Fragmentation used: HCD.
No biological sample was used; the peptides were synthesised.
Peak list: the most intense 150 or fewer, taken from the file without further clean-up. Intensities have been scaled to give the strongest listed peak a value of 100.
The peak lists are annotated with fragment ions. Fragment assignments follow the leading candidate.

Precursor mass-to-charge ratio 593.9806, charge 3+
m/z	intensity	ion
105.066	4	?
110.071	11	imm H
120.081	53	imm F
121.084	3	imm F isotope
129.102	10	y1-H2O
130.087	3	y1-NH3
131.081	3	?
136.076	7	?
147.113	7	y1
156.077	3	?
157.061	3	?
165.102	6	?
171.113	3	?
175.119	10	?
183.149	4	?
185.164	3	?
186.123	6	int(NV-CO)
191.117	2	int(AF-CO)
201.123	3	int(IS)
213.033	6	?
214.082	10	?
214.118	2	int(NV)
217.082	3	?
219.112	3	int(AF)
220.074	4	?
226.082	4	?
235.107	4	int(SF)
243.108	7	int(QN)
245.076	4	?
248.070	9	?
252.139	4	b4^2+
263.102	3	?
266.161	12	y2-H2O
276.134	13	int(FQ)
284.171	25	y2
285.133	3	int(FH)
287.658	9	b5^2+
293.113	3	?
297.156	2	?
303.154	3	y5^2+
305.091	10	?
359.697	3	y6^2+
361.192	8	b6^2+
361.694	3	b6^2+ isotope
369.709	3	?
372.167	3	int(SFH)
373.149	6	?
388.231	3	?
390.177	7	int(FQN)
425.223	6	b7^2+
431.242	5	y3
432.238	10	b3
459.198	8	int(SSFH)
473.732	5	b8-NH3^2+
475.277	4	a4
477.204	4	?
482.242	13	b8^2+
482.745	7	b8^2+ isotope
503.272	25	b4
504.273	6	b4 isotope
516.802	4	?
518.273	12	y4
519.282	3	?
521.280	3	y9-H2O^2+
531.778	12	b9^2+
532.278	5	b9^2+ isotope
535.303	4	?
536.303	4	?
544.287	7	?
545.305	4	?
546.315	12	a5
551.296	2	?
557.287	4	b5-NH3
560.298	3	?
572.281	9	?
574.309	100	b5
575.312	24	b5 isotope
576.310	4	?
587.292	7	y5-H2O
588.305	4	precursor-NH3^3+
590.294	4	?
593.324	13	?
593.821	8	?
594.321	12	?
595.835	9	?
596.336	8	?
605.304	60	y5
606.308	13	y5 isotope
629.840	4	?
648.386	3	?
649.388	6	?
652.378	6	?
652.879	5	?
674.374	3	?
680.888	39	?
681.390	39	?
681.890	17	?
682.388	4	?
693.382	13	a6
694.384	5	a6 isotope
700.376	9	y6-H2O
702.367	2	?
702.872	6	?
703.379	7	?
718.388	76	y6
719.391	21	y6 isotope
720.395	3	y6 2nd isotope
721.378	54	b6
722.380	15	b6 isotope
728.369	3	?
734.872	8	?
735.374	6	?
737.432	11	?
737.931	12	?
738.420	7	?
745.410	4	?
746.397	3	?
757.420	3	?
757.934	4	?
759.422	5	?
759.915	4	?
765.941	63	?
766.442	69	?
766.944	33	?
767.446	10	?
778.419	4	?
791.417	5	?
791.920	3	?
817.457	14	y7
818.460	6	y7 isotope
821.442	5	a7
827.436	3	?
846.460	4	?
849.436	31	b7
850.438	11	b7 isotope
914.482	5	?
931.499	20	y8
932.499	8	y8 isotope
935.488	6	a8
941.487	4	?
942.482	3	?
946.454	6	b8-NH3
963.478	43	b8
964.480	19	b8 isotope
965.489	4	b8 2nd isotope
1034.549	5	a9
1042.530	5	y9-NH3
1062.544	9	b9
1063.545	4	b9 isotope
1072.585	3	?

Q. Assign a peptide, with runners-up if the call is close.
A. RFQAAFQNVISSFHK, confident

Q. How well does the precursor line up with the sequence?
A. The m/z calculates to 593.9812, so the error is -0.9 ppm.